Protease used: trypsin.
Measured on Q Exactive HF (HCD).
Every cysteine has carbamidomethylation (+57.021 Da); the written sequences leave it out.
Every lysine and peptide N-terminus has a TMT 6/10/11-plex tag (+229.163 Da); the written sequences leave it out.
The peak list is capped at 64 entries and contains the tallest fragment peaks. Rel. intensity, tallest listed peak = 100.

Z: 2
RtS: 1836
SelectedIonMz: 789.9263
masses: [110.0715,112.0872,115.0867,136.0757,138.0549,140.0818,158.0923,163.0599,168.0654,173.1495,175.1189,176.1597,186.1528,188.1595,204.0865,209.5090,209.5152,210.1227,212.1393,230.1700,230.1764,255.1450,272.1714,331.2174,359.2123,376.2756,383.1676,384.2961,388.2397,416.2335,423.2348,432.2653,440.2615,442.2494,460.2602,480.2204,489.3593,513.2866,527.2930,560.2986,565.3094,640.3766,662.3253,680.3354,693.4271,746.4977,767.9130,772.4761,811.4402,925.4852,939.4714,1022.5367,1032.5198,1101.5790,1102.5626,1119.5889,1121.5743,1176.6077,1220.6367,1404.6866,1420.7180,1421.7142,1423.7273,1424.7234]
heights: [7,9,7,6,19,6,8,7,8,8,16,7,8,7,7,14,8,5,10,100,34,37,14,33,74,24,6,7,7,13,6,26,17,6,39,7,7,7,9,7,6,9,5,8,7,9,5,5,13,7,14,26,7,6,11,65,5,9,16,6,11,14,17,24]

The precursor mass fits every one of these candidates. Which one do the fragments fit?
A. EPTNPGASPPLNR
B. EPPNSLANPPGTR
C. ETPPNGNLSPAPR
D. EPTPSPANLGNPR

C, namely ETPPNGNLSPAPR.

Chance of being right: 99%
Annotation:
cleaved tag: 230.1700
b1: 359.2123
y11: 1119.5889
b2: 460.2602
y2-NH3: 255.1450
a1: 331.2174
y10: 1022.5367
a2: 432.2653
y4: 440.2615
y12: 1220.6367
y1: 175.1189
b7: 939.4714
y2: 272.1714
y8: 811.4402
y11-NH3: 1102.5626
y5: 527.2930
Imm-R-NH3: 112.0872
y6: 640.3766
y1-NH3: 158.0923
y11++: 560.2986
internal-PPNGN: 480.2204
y9: 925.4852
y11-H2O: 1101.5790
internal-PNGN: 383.1676
b2-H2O: 442.2494
y4-NH3: 423.2348
b9-H2O: 1121.5743